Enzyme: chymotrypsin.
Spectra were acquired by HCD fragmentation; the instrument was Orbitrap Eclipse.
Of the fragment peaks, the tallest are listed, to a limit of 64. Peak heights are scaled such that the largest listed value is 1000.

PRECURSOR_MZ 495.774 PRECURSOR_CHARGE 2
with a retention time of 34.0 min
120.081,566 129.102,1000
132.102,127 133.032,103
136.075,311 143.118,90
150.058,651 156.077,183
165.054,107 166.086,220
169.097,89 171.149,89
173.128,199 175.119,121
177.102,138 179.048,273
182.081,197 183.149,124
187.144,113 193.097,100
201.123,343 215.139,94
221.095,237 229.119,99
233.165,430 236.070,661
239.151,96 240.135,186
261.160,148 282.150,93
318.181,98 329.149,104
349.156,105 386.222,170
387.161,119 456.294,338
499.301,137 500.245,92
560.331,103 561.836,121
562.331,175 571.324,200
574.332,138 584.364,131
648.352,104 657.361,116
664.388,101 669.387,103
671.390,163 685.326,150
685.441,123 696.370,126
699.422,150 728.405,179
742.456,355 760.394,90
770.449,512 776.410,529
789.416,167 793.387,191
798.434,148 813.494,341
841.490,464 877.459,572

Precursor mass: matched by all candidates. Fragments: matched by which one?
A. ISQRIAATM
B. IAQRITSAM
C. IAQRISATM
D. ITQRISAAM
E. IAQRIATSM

Choice D, ITQRISAAM.

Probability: 99%
Annotation: 150.058: y1 | 877.459: y8 | 776.410: y7 | 770.449: b7 | 841.490: b8 | 742.456: a7 | 813.494: a8 | 221.095: y2 | 699.422: b6 | 499.301: b4 | 187.144: a2 | 648.352: y6 | 215.139: b2